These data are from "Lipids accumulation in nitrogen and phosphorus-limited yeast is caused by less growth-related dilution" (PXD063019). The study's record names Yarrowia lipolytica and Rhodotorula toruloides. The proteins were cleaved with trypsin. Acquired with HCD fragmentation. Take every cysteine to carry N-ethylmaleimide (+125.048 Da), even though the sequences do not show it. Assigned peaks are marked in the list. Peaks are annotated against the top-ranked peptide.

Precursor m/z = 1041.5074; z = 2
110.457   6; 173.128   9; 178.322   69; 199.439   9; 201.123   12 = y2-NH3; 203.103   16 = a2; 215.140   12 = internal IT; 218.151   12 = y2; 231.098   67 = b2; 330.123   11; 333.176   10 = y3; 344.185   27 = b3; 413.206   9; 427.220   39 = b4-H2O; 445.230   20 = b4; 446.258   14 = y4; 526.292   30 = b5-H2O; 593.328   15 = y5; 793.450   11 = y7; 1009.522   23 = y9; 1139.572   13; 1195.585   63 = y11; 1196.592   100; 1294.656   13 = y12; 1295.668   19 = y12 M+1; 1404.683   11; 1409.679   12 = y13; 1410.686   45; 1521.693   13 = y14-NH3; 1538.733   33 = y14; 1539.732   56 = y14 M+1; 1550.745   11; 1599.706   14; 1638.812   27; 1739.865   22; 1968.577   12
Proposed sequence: TEITVEDVGETDSLFLDAK, probability 0.99
Modified residues: none
Elemental formula: C90H144N20O36
Theoretical neutral mass: 2081.0052 Da
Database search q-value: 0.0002
Protein's organism: Rhodotorula toruloides
Neutral mass: 2081.000 Da
Residues the ladder does not order: T1-E2, G9-E10, T11-D12, S13-L14, A18-K19